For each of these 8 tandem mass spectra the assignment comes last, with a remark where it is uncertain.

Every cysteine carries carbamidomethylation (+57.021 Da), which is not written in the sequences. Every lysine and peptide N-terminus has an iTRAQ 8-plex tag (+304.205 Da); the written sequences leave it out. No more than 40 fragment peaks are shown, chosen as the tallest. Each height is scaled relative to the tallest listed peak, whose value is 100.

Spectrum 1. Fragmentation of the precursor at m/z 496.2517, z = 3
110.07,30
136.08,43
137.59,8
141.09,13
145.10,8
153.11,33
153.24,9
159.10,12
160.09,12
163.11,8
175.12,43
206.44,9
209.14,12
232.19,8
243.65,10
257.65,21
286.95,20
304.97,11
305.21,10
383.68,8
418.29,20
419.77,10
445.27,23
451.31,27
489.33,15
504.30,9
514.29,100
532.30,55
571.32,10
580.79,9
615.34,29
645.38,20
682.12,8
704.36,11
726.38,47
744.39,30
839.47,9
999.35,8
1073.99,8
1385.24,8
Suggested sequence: S[+79.9663]ASLETPLER (confidence 0.55) / SAS[+79.9663]LETPLER (confidence 0.45)
Fragment assignments for the leading candidate:
110.07,30 (?)
136.08,43 (?)
137.59,8 (?)
141.09,13 (?)
145.10,8 (?)
153.11,33 (?)
153.24,9 (?)
159.10,12 (?)
160.09,12 (?)
163.11,8 (?)
175.12,43 (y1)
206.44,9 (?)
209.14,12 (?)
232.19,8 (?)
243.65,10 (?)
257.65,21 (y4²⁺)
286.95,20 (?)
304.97,11 (?)
305.21,10 (?)
383.68,8 (?)
418.29,20 (?)
419.77,10 (?)
445.27,23 (b2-H3PO4)
451.31,27 (?)
489.33,15 (?)
504.30,9 (?)
514.29,100 (y4)
532.30,55 (b3-H3PO4)
571.32,10 (?)
580.79,9 (?)
615.34,29 (y5)
645.38,20 (b4-H3PO4)
682.12,8 (?)
704.36,11 (?)
726.38,47 (y6-H2O)
744.39,30 (y6)
839.47,9 (?)
999.35,8 (?)
1073.99,8 (?)
1385.24,8 (?)

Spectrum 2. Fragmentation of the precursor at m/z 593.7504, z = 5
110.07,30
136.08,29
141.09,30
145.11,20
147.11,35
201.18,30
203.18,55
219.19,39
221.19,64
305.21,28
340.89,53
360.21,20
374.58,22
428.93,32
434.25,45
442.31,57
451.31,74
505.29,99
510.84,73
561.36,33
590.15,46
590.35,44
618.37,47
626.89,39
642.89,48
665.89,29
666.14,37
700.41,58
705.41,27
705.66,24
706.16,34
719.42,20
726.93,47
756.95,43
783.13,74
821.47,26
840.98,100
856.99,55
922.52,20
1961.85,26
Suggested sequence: EAITTKAEIDYTHKK (confidence 0.99)
Fragment assignments:
110.07,30 (imm H)
136.08,29 (imm Y)
141.09,30 (?)
145.11,20 (?)
147.11,35 (?)
201.18,30 (?)
203.18,55 (?)
219.19,39 (?)
221.19,64 (?)
305.21,28 (?)
340.89,53 (y3³⁺)
360.21,20 (?)
374.58,22 (y4³⁺)
428.93,32 (y5³⁺)
434.25,45 (b1)
442.31,57 (y2²⁺)
451.31,74 (y1)
505.29,99 (b2)
510.84,73 (y3²⁺)
561.36,33 (y4²⁺)
590.15,46 (precursor-H2O⁵⁺)
590.35,44 (precursor-NH3⁵⁺)
618.37,47 (b3)
626.89,39 (b6²⁺)
642.89,48 (y5²⁺)
665.89,29 (?)
666.14,37 (?)
700.41,58 (y6²⁺)
705.41,27 (?)
705.66,24 (?)
706.16,34 (?)
719.42,20 (b4)
726.93,47 (b8²⁺)
756.95,43 (y7²⁺)
783.13,74 (y12³⁺)
821.47,26 (y8²⁺)
840.98,100 (b10²⁺)
856.99,55 (y9²⁺)
922.52,20 (b11²⁺)
1961.85,26 (?)

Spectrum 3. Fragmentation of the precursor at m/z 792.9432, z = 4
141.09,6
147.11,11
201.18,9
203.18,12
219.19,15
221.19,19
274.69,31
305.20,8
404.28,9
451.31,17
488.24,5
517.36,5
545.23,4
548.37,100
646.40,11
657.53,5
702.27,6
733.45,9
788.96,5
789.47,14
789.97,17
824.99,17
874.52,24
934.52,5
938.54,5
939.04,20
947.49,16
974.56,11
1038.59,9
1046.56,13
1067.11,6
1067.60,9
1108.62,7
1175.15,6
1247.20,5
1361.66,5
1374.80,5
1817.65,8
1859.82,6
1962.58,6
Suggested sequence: VLEGEDVVKAVEAQGTNSGQPK selected as M+1 (confidence 0.90) / VLEGEDVVKAVEAQGTN[+0.9840]SGQPK (confidence 0.05)
Fragment assignments for the leading candidate:
141.09,6 (?)
147.11,11 (?)
201.18,9 (?)
203.18,12 (?)
219.19,15 (?)
221.19,19 (?)
274.69,31 (y2²⁺)
305.20,8 (whole tag)
404.28,9 (b1)
451.31,17 (y1)
488.24,5 (?)
517.36,5 (b2)
545.23,4 (?)
548.37,100 (y2)
646.40,11 (b3)
657.53,5 (?)
702.27,6 (?)
733.45,9 (y4)
788.96,5 (?)
789.47,14 (b9²⁺)
789.97,17 (b9²⁺ 13C)
824.99,17 (b10²⁺)
874.52,24 (b11²⁺)
934.52,5 (y6)
938.54,5 (?)
939.04,20 (b12²⁺)
947.49,16 (b6)
974.56,11 (b13²⁺)
1038.59,9 (b14²⁺)
1046.56,13 (b7)
1067.11,6 (b15²⁺)
1067.60,9 (b15²⁺ 13C)
1108.62,7 (b16-H2O²⁺)
1175.15,6 (?)
1247.20,5 (?)
1361.66,5 (?)
1374.80,5 (?)
1817.65,8 (?)
1859.82,6 (?)
1962.58,6 (?)

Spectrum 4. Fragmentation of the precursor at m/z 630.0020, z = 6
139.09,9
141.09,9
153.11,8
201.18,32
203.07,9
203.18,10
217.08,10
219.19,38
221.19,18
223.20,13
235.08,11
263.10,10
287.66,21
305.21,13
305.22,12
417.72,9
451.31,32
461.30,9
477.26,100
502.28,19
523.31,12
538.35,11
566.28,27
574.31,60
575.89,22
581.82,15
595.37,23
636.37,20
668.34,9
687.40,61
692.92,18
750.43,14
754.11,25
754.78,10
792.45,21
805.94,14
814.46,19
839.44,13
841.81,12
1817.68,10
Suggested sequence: GDPIM[+15.9949]SDSEFDSLKQDLKDEGSK selected as M+1 (confidence 0.95)
Fragment assignments:
139.09,9 (?)
141.09,9 (?)
153.11,8 (?)
201.18,32 (?)
203.07,9 (internal-SD)
203.18,10 (?)
217.08,10 (internal-SE)
219.19,38 (?)
221.19,18 (?)
223.20,13 (?)
235.08,11 (internal-M[+15.9949]S)
263.10,10 (internal-FD)
287.66,21 (?)
305.21,13 (?)
305.22,12 (whole tag)
417.72,9 (?)
451.31,32 (y1)
461.30,9 (?)
477.26,100 (b2)
502.28,19 (?)
523.31,12 (?)
538.35,11 (y2)
566.28,27 (?)
574.31,60 (b3)
575.89,22 (?)
581.82,15 (?)
595.37,23 (y3)
636.37,20 (y6²⁺)
668.34,9 (?)
687.40,61 (b4)
692.92,18 (y7²⁺)
750.43,14 (y8²⁺)
754.11,25 (y12³⁺)
754.78,10 (?)
792.45,21 (y13³⁺)
805.94,14 (y9-NH3²⁺)
814.46,19 (y9²⁺)
839.44,13 (y5)
841.81,12 (?)
1817.68,10 (?)

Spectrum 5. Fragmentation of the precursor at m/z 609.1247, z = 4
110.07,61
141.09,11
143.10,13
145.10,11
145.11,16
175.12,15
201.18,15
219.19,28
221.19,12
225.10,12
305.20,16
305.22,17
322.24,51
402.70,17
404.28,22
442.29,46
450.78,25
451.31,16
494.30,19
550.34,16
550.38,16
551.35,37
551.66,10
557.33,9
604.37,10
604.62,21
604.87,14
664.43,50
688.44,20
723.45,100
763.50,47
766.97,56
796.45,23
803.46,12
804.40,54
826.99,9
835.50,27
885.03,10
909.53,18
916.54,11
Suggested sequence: VFLVHSPKIDSITVLR selected as M+1 (confidence 0.99)
Fragment assignments:
110.07,61 (imm H)
141.09,11 (?)
143.10,13 (?)
145.10,11 (?)
145.11,16 (?)
175.12,15 (y1)
201.18,15 (?)
219.19,28 (?)
221.19,12 (?)
225.10,12 (internal-HS)
305.20,16 (?)
305.22,17 (whole tag)
322.24,51 (?)
402.70,17 (?)
404.28,22 (b1)
442.29,46 (?)
450.78,25 (b5²⁺)
451.31,16 (?)
494.30,19 (b6²⁺)
550.34,16 (?)
550.38,16 (?)
551.35,37 (b2)
551.66,10 (?)
557.33,9 (y12³⁺)
604.37,10 (precursor-H2O⁴⁺)
604.62,21 (precursor-NH3⁴⁺)
604.87,14 (precursor-NH3⁴⁺ 13C)
664.43,50 (b3)
688.44,20 (y6)
723.45,100 (y10²⁺)
763.50,47 (b4)
766.97,56 (y11²⁺)
796.45,23 (?)
803.46,12 (y7)
804.40,54 (?)
826.99,9 (?)
835.50,27 (y12²⁺)
885.03,10 (y13²⁺)
909.53,18 (?)
916.54,11 (y8)

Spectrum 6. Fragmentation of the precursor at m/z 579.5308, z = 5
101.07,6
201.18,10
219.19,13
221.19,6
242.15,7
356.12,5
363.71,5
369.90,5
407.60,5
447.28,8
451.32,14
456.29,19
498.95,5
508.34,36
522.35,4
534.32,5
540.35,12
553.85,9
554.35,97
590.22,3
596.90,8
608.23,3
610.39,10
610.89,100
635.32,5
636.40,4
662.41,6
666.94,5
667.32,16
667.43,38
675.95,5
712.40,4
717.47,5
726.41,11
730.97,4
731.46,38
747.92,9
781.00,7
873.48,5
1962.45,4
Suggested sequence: SKSPVIIQVSN[+0.9840]GGGSFM[+15.9949]AGK (confidence 0.75) / SKSPVIIQVSNGGGSFM[+15.9949]AGK selected as M+1 (confidence 0.15)
Fragment assignments for the leading candidate:
101.07,6 (imm Q)
201.18,10 (?)
219.19,13 (?)
221.19,6 (?)
242.15,7 (internal-IQ)
356.12,5 (?)
363.71,5 (y4²⁺)
369.90,5 (?)
407.60,5 (?)
447.28,8 (b3-H2O²⁺)
451.32,14 (y1)
456.29,19 (b3²⁺)
498.95,5 (?)
508.34,36 (y2)
522.35,4 (?)
534.32,5 (?)
540.35,12 (?)
553.85,9 (?)
554.35,97 (b5²⁺)
590.22,3 (?)
596.90,8 (?)
608.23,3 (?)
610.39,10 (?)
610.89,100 (b6²⁺)
635.32,5 (y11-CH4SO²⁺)
636.40,4 (?)
662.41,6 (y4-CH4SO)
666.94,5 (?)
667.32,16 (y11²⁺)
667.43,38 (b7²⁺)
675.95,5 (?)
712.40,4 (?)
717.47,5 (?)
726.41,11 (y4)
730.97,4 (?)
731.46,38 (b8²⁺)
747.92,9 (?)
781.00,7 (b9²⁺)
873.48,5 (y5)
1962.45,4 (?)

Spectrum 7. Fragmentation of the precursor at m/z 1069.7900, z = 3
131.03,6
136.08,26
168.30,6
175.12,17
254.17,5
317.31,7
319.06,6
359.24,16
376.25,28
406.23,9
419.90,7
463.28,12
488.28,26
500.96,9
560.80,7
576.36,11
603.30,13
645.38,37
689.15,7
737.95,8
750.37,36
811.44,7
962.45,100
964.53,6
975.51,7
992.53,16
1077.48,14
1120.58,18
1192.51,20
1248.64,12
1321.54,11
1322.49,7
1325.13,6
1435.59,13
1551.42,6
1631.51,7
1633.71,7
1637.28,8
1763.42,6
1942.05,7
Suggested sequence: no reliable match

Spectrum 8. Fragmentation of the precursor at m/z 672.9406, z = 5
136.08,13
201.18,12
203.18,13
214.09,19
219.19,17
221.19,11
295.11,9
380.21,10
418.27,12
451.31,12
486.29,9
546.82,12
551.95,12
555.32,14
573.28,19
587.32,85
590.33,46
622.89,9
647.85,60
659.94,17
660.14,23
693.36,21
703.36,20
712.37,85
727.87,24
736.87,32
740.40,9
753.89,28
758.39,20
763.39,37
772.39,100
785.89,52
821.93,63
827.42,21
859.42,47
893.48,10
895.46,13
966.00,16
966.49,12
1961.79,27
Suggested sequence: M[+15.9949]SKSDPDSAVFM[+15.9949]EDSAADVERK selected as M+1 (confidence 0.99)
Fragment assignments:
136.08,13 (?)
201.18,12 (?)
203.18,13 (?)
214.09,19 (?)
219.19,17 (?)
221.19,11 (?)
295.11,9 (internal-FM[+15.9949])
380.21,10 (?)
418.27,12 (y4²⁺)
451.31,12 (y1)
486.29,9 (b3²⁺)
546.82,12 (y7²⁺)
551.95,12 (?)
555.32,14 (?)
573.28,19 (y12³⁺)
587.32,85 (b5²⁺)
590.33,46 (y8²⁺)
622.89,9 (?)
647.85,60 (y9²⁺)
659.94,17 (precursor-CH4SO⁵⁺)
660.14,23 (precursor-CH4SO⁵⁺ 13C)
693.36,21 (b7²⁺)
703.36,20 (y10-H2O²⁺)
712.37,85 (y10²⁺)
727.87,24 (b8-H2O²⁺)
736.87,32 (b8²⁺)
740.40,9 (?)
753.89,28 (y11-CH4SO²⁺)
758.39,20 (?)
763.39,37 (b9-H2O²⁺)
772.39,100 (b9²⁺)
785.89,52 (y11²⁺)
821.93,63 (b10²⁺)
827.42,21 (y12-CH4SO²⁺)
859.42,47 (y12²⁺)
893.48,10 (?)
895.46,13 (b11²⁺)
966.00,16 (?)
966.49,12 (?)
1961.79,27 (?)

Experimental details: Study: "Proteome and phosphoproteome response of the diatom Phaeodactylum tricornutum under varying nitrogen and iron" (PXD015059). Sample from Phaeodactylum tricornutum. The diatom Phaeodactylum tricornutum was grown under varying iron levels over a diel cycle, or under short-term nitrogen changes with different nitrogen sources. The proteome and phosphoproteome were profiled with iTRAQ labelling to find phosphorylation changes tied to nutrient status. The mass spectrometer used for acquisition was LTQ Orbitrap Velos.